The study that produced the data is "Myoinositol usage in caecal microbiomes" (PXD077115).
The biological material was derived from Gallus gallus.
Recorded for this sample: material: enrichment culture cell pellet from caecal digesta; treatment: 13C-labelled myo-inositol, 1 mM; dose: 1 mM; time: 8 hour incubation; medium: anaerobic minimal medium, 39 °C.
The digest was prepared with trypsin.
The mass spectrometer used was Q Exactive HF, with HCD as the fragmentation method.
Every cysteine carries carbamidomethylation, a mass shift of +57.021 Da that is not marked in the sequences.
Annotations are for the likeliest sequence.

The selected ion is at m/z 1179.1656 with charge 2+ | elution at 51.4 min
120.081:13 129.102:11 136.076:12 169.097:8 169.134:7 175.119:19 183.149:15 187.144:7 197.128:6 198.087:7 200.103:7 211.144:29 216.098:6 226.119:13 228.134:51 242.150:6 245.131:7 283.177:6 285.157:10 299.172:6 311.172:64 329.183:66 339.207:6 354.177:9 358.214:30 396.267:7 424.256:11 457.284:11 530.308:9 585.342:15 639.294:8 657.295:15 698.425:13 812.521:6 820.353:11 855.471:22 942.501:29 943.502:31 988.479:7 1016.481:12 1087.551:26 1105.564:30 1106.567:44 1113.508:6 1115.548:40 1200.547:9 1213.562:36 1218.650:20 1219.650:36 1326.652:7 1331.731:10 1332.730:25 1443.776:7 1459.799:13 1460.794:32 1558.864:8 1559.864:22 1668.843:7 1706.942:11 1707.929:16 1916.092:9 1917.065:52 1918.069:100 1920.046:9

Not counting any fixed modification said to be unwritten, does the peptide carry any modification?
No reportable modification.

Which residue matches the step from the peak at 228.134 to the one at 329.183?
Here the gap is 101.049, a match for threonine (T) with its residue mass of 101.048.

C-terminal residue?
Residue: arginine (R).

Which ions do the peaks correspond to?
120.08 = immonium F | 136.08 = immonium Y | 175.12 = y1 | 228.13 = b2 | 311.17 = b3-H2O | 329.18 = b3 | 358.21 = internal-PLF | 424.26 = b4-H2O | 457.28 = internal-PLFV | 530.31 = y4 | 585.34 = internal-PLFVQ | 698.43 = internal-PLFVQL | 855.47 = y7 | 942.50 = y8 | 943.50 = y8 iso1 | 1087.55 = y9-H2O | 1105.56 = y9 | 1218.65 = y10 | 1331.73 = y11 | 1459.80 = y12 | 1558.86 = y13

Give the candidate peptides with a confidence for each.
LNTIPLFVQLLYSPVENIQR 99%

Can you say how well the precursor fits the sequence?
The calculated m/z comes out at 1179.1650, for an error of +0.5 ppm.